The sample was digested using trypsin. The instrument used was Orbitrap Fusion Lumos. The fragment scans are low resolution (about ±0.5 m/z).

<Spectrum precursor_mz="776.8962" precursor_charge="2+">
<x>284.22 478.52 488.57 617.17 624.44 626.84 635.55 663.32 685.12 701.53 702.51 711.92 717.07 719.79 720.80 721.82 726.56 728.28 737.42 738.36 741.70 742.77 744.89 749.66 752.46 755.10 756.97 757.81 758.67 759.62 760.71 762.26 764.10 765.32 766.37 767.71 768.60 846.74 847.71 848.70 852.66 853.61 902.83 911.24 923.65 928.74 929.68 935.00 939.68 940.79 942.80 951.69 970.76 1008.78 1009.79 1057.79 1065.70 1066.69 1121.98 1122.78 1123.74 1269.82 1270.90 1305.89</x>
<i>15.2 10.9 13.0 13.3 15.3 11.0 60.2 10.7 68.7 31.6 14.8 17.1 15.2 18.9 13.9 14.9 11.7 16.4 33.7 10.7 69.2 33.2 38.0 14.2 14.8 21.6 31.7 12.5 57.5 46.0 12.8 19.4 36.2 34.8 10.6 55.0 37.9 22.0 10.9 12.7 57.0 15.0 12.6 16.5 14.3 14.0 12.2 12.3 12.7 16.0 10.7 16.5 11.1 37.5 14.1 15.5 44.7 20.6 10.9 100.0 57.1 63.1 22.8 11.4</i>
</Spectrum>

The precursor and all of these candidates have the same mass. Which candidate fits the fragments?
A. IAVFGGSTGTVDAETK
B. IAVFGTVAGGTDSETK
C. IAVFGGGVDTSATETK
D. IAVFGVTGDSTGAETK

C
Ion matches (b and y): 10 for A, 11 for B, 15 for C and 9 for D.

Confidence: very high, 99%
Annotated peaks:
1122.78,y12
685.12,y14++
1269.82,y13
635.55,y13++
1123.74,y12 M+1
852.66,y8
767.71,precursor-H2O++
1065.70,y11
1008.78,y10
737.42,y7
701.53,b8
1270.90,y13 M+1
1066.69,y11 M+1
951.69,y9
1057.79,b12-H2O
284.22,b3
853.61,y8 M+1
702.51,b8 M+1
1009.79,y10 M+1
488.57,b5
1305.89,b14
478.52,y4
738.36,y7 M+1